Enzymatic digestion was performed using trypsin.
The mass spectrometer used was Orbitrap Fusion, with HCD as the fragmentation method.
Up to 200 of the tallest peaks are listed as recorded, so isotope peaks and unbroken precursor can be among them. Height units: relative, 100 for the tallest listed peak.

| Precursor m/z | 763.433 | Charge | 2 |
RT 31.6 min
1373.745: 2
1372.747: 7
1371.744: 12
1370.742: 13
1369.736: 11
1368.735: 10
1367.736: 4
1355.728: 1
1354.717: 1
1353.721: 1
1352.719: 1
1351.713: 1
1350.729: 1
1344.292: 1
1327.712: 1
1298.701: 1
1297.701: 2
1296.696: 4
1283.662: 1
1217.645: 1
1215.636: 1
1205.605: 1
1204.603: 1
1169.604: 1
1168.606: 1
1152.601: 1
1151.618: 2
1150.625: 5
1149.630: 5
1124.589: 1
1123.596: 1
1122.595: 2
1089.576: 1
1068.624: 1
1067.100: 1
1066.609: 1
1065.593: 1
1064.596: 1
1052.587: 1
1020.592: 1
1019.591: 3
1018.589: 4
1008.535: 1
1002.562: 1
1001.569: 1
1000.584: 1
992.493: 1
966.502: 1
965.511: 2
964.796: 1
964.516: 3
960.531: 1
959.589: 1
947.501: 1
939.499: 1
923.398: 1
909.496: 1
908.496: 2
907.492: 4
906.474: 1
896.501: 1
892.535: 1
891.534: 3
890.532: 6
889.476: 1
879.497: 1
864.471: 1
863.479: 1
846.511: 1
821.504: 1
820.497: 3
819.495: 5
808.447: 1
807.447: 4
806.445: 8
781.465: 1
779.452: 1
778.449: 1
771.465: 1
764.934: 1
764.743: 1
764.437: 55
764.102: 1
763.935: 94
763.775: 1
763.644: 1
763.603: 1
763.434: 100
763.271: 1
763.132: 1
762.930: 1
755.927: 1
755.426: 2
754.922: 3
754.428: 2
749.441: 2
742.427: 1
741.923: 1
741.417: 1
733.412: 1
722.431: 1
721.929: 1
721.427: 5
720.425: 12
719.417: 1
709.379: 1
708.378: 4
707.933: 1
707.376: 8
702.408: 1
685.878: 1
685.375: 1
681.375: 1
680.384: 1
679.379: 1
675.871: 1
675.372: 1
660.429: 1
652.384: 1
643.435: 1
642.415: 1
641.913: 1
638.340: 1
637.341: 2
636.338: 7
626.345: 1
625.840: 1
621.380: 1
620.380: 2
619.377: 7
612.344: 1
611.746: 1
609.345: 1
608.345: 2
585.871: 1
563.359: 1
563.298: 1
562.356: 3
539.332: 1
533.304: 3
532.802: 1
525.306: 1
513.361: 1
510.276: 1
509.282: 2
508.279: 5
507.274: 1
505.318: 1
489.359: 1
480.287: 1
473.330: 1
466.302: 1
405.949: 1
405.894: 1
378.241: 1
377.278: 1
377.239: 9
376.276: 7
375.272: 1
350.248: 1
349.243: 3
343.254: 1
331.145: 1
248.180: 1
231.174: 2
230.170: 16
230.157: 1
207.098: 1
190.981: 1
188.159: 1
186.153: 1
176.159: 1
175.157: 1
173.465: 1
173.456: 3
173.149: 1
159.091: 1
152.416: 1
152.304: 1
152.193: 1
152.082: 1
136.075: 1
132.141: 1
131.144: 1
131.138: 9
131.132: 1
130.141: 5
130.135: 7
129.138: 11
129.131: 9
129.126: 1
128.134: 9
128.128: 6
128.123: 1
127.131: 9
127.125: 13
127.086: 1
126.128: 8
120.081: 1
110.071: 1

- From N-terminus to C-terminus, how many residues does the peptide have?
  9 residues in total.

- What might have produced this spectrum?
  {"[TMT6plex]-FMQAVTGWK[TMT6plex]": 0.99}

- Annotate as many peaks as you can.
  120.081 Imm-F; 126.128 reporter; 127.125 reporter; 127.131 reporter; 128.123 reporter; 128.128 reporter; 128.134 reporter; 129.126 reporter; 129.131 reporter; 129.138 reporter; 130.135 reporter; 130.141 reporter; 131.132 reporter; 131.138 reporter; 131.144 reporter; 132.141 reporter isotope; 159.091 Imm-W; 230.170 cleaved tag; 231.174 cleaved tag isotope; 331.145 int(MQA); 349.243 a1; 350.248 a1 isotope; 376.276 y1; 377.239 b1; 377.278 y1 isotope; 378.241 b1 isotope; 480.287 a2; 508.279 b2; 509.282 b2 isotope; 562.356 y2; 563.359 y2 isotope; 608.345 a3; 609.345 a3 isotope; 619.377 y3; 620.380 y3 isotope; 621.380 y3 2nd isotope; 636.338 b3; 637.341 b3 isotope; 638.340 b3 2nd isotope; 679.379 a4; 680.384 a4 isotope; 702.408 y4-H2O; 707.376 b4; 708.378 b4 isotope; 709.379 b4 2nd isotope; 720.425 y4; 721.427 y4 isotope; 722.431 y4 2nd isotope; 754.428 p-H2O++; 754.922 p-NH3++; 755.426 p-NH3++ isotope; 755.927 p-NH3++ 2nd isotope; 763.434 p++; 778.449 a5; 779.452 a5 isotope; 806.445 b5; 807.447 b5 isotope; 808.447 b5 2nd isotope; 819.495 y5; 820.497 y5 isotope; 821.504 y5 2nd isotope; 879.497 a6; 889.476 b6-H2O; 890.532 y6; 891.534 y6 isotope; 892.535 y6 2nd isotope; 907.492 b6; 908.496 b6 isotope; 909.496 b6 2nd isotope; 964.516 b7; 965.511 b7 isotope; 1000.584 y7-H2O; 1001.569 y7-NH3; 1018.589 y7; 1019.591 y7 isotope; 1020.592 y7 2nd isotope; 1149.630 y8; 1150.625 y8 isotope; 1151.618 y8 2nd isotope

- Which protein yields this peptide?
  Angiotensinogen (AGT, P01019), residues 245 to 253.

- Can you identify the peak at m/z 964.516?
  m/z 964.516 is labelled b7, which refers to the first 7 residues (FMQAVTG), charge 1+.